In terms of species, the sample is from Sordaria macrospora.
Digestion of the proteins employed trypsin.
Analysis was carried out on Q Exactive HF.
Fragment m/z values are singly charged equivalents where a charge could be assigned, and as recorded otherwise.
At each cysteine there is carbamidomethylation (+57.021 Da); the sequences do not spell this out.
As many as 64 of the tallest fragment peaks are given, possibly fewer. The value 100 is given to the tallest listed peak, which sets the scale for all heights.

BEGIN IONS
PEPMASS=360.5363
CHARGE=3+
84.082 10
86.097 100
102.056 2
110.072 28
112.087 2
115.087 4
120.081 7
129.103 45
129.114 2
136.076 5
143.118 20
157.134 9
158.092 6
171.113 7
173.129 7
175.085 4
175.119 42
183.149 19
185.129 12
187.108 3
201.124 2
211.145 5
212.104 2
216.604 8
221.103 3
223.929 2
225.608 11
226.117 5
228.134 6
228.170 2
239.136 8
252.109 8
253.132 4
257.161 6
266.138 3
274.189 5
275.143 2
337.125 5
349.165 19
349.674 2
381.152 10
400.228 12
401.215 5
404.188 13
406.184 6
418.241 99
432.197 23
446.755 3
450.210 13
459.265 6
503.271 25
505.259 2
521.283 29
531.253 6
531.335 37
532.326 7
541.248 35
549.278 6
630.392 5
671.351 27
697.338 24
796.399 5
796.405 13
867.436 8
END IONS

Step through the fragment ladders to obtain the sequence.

The neutral mass is 1078.587 Da for the 3+ precursor at m/z 360.5363.

We read the y series from the C-terminus, starting from water plus a proton (19.018):
y1 175.119: +156.101 = R
y2 274.189: +99.070 = V
y4 418.241: +144.052 = a gap, perhaps G + S
y6 630.392: +212.151 = a gap, perhaps L/I + V
MH+ exceeds the last y ion by 449.20, corresponding to an unresolved gap

We read the b series from the N-terminus, starting from a proton (1.007):
b2 212.104: +211.097 = a gap, perhaps N + P
b3 349.165: +137.061 = H
b4 450.210: +101.045 = T
b5 549.278: +99.068 = V

Across the two ladders, b 549.278 to the complement of y 418.241: 113.08 = L/I

The steps fix (211.097 Da)HTVL(144.052 Da)VR, where a mass stands for residues that they leave open. L stands for leucine or isoleucine, which have the same mass.

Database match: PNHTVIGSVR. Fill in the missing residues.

PN accounts for the 211.097 gap (calc. 211.096).
GS accounts for the 144.052 gap (calc. 144.053).
Total: 1078.588 Da calculated, 1078.587 Da from the precursor.

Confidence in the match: 0.99
Ion assignments:
* 86.097 = imm(L/I)
* 110.072 = imm(H)
* 112.087 = imm(R-NH3)
* 129.114 = imm(R)
* 143.118 = internal-IG-CO
* 158.092 = y1-NH3
* 171.113 = internal-IG
* 173.129 = internal-TV-CO
* 175.085 = b3(2+)
* 175.119 = y1
* 187.108 = internal-SV
* 201.124 = internal-TV
* 212.104 = b2
* 216.604 = b4-H2O(2+)
* 225.608 = b4(2+)
* 252.109 = internal-NH
* 257.161 = y2-NH3
* 266.138 = b5-H2O(2+)
* 274.189 = y2
* 275.143 = b5(2+)
* 349.165 = b3
* 400.228 = y4-H2O
* 401.215 = y4-NH3
* 418.241 = y4
* 432.197 = b4-H2O
* 450.210 = b4
* 521.283 = a5
* 549.278 = b5
* 630.392 = y6